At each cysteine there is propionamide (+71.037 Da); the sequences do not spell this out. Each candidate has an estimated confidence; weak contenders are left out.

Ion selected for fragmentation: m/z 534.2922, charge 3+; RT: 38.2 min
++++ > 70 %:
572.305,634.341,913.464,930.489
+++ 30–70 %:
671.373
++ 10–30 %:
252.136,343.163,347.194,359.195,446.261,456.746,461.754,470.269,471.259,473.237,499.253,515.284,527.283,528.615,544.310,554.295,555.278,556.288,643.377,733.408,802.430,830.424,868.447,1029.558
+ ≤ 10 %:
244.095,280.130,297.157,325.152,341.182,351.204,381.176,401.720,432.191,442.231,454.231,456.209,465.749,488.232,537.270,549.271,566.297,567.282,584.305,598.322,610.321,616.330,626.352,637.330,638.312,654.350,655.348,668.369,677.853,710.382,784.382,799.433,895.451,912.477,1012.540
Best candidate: TKENVVQS[Dehydrated]VTSVAEK
Match confidence: likely
Other possibilities: TKENVVQSVTS[Dehydrated]VAEK (unlikely)
Organism: Homo sapiens
Neutral mass: 1599.855 Da
Identified fragments (top candidate): 244.10 -> internal EN | 297.16 -> internal VQS[Dehydrated] | 325.15 -> internal ENV-18 | 341.18 -> b3-18 | 343.16 -> internal ENV | 347.19 -> y3 | 359.20 -> b3 | 401.72 -> y8(2+) | 442.23 -> internal ENVV | 446.26 -> y4 | 456.21 -> b4-17 | 456.75 -> y9-18(2+) | 465.75 -> y9(2+) | 471.26 -> internal KENV | 473.24 -> b4 | 515.28 -> y10(2+) | 528.62 -> parent-17(3+) | 544.31 -> a5 | 554.30 -> b5-18 | 555.28 -> b5-17 | 572.31 -> b5 | 616.33 -> y6-18 | 634.34 -> y6 | 643.38 -> a6 | 654.35 -> b6-17 | 671.37 -> b6 | 677.85 -> y13-17(2+) | 733.41 -> y7 | 799.43 -> b7 | 802.43 -> y8 | 868.45 -> b8 | 912.48 -> y9-18 | 913.46 -> y9-17 | 930.49 -> y9 | 1012.54 -> y10-17 | 1029.56 -> y10

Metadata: The sample material stems from Homo sapiens. Proteins were digested with trypsin. The spectra were recorded on timsTOF Pro.